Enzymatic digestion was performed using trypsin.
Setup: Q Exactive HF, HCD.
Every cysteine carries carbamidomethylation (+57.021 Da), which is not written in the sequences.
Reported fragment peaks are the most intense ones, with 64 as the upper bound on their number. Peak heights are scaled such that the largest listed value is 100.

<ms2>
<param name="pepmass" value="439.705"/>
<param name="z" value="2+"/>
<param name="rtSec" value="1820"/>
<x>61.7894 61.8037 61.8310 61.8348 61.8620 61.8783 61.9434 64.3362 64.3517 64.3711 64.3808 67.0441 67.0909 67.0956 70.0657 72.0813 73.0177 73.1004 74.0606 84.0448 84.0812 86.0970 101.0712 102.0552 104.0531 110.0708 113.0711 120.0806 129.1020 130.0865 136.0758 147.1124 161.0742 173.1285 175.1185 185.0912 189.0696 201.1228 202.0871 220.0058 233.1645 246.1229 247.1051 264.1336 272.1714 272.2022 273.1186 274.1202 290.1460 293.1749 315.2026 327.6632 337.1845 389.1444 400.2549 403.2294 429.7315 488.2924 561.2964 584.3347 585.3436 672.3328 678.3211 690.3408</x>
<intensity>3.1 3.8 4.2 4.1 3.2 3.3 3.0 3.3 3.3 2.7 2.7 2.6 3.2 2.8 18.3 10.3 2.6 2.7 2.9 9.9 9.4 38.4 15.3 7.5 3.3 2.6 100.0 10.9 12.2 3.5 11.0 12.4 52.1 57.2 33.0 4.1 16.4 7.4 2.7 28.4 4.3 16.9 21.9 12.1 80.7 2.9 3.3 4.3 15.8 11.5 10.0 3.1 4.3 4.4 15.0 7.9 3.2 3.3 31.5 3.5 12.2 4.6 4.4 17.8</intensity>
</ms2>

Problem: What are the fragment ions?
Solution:
74.0606 → imm T
84.0448 → imm E-H2O
86.0970 → imm L/I
102.0552 → imm E
104.0531 → imm M
161.0742 → a2
175.1185 → y1
189.0696 → b2
273.1186 → y2-NH3
290.1460 → y2
403.2294 → y3
561.2964 → y5
672.3328 → y6-H2O
690.3408 → y6

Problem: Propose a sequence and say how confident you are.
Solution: GMEGTIDR 98%